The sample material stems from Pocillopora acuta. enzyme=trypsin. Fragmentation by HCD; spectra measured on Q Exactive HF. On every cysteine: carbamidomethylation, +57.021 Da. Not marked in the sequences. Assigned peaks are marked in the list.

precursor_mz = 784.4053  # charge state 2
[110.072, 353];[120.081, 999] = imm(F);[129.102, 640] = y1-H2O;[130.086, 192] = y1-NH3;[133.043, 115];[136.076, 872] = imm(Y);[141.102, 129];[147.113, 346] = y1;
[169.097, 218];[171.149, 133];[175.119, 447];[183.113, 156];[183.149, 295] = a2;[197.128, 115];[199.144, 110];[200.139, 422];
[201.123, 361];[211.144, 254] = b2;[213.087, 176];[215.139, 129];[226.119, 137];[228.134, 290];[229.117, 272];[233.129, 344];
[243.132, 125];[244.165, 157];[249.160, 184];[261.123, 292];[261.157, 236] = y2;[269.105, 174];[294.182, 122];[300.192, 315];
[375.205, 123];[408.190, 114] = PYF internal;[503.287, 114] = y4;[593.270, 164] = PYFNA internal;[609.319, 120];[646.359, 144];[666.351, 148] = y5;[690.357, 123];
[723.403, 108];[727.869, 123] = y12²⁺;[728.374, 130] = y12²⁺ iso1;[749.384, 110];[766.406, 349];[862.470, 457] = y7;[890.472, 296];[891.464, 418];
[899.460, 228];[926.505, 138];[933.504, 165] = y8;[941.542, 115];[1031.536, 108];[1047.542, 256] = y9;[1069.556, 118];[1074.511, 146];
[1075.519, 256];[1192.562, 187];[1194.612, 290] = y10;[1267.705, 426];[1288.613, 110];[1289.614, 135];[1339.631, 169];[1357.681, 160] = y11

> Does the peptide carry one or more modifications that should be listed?
No reportable modification.

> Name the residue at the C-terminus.
That is lysine (K).

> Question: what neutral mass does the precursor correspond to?
1566.796 Da = 2 × (m/z − 1.00728).

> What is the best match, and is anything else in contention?
IPYFNAPVYLENK (probable)

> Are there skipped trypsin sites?
No, none.

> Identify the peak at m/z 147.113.
The m/z 147.113 peak is y1, meaning the last residue (K), charge 1+.

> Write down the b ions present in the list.
b2.

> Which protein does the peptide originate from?
H/ACA ribonucleoprotein complex subunit (pdam_00015921, A0A3M6UXE4, Pocillopora damicornis), residues 67 to 79; it is shared, with other genes numbering 1.